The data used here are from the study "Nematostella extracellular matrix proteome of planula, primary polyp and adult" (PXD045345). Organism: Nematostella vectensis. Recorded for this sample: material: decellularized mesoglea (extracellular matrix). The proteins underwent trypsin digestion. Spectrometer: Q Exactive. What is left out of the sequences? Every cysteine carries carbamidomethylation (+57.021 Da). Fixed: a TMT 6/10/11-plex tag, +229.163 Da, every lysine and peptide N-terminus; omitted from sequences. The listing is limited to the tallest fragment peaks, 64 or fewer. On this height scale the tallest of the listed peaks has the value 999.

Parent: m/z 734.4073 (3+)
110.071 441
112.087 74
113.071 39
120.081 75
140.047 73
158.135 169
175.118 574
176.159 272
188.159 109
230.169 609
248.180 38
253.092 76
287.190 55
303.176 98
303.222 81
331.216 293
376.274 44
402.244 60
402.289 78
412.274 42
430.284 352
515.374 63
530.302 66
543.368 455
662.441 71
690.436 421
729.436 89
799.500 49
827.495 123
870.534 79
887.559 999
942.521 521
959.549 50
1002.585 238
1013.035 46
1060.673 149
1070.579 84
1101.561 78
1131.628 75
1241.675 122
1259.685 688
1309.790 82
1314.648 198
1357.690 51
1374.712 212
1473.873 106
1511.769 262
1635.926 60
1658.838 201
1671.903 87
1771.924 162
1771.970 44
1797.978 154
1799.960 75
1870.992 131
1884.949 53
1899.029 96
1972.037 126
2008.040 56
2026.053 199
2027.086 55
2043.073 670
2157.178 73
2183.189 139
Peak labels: y_1 +R 175.118, y_2 +Q 303.176, y_3 +V 402.244, y_4 +Q 530.302, y_5 +K 887.559, y_6 +D 1002.585, y_7 +E 1131.628, y_8 +Q 1259.685, y_9 +D 1374.712, y_10 +H 1511.769, y_11 +F 1658.838, y_12 +L 1771.924, y_13 +V 1870.992, b_1 +T 331.216, b_2 +V 430.284, b_3 +L 543.368, b_4 +F 690.436, b_5 +H 827.495, b_6 +D 942.521, b_7 +Q 1070.579, b_9 +ED 1314.648, b_10 +K 1671.903, b_11 +Q 1799.960, b_12 +V 1899.029, b_13 +Q 2027.086, y_5-NH3 870.534, y_8-H2O 1241.675, y_9-NH3 1357.690, b_2-H2O 412.274, a_1 303.222, a_2 402.289, a_3 515.374, a_4 662.441, a_5 799.500, a_11 1771.970, int. HD 253.092, imm. H 110.071, imm. R-NH3 112.087, imm. F 120.081, intact tag 230.169
Peptide: TVLFHDQEDKQVQR
Confidence: high, 99%
Modifications: only the fixed ones
Elemental formula: C91[13C]8H159N25[15N]2O29
Error: -0.2 ppm
Share of listed intensity explained: 74%
Bonds covered: 13 of 13
Species: Nematostella vectensis
Neutral mass: 2200.200 Da
Residues whose order the peaks leave open: none